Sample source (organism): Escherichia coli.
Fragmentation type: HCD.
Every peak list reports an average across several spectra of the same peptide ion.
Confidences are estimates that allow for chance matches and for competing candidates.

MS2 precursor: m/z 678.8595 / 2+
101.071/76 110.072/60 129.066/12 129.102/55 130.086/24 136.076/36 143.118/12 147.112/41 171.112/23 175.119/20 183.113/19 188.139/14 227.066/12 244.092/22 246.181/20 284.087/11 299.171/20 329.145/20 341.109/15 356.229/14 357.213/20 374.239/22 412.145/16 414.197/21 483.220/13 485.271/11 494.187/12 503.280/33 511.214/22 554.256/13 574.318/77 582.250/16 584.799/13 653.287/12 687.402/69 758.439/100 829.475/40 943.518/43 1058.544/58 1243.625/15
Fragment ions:
ion	m/z
y1	147.11
y2	246.18
y3	374.24
y4	503.28
y5	574.32
y6	687.40
y7	758.44
y8	829.48
y9	943.52
y10	1058.54
y12	1243.63
b2	171.11
b3	299.17
b4	414.20
y1-H2O	129.10
y1-NH3	130.09
y3-H2O	356.23
y3-NH3	357.21
y4-H2O	485.27
y11-H2O++	584.80
b5-NH3	511.21
b6-NH3	582.25
b7-NH3	653.29
a2	143.12
QD internal	244.09
AEQ internal	329.15
immonium Q	101.07
Matches: {"LGQDNAALAEQVK": 0.99}
PTMs: none
Formula: C57H97N17O21
Bonds covered: 12 of 12
Residues the ladder does not order: none